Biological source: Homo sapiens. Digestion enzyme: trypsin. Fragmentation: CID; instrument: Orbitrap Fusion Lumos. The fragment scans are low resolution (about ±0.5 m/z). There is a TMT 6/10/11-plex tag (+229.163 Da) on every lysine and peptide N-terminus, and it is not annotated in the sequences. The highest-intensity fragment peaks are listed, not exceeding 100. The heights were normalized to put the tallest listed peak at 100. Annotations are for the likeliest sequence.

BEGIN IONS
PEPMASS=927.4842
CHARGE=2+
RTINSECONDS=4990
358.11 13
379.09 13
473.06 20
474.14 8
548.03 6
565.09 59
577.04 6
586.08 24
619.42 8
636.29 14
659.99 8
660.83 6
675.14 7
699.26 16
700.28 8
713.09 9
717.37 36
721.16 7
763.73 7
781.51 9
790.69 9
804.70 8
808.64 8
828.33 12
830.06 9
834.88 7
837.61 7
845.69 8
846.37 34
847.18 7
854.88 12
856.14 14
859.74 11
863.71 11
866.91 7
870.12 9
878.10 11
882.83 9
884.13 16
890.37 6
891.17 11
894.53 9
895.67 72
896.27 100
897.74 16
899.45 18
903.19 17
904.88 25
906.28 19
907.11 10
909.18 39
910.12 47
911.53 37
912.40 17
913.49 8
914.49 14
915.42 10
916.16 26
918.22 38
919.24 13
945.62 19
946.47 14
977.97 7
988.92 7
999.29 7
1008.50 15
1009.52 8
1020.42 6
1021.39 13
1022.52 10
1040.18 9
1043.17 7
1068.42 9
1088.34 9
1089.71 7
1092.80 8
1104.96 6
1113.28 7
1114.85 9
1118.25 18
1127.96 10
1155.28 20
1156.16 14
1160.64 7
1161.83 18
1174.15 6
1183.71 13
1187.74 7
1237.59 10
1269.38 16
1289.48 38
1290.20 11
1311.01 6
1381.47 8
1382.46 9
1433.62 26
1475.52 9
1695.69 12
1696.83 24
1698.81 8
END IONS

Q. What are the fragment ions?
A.
- 565.09: y5
- 909.18: y8
- 1289.48: b9
- 918.22: precursor-H2O 2+
- 846.37: b5
- 586.08: b3
- 1155.28: y10
- 473.06: b2
- 945.62: b6
- 699.26: b4
- 1008.50: y9
- 1156.16: y10 iso1
- 946.47: b6 iso1
- 379.09: y3
- 828.33: b5-H2O
- 891.17: y8-H2O
- 1475.52: b11
- 474.14: b2 iso1
- 700.28: b4 iso1
- 1381.47: y12
- 1009.52: y9 iso1
- 847.18: b5 iso1
- 548.03: y5-NH3

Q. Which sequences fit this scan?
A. NEILFVTQDGEGFR (0.99)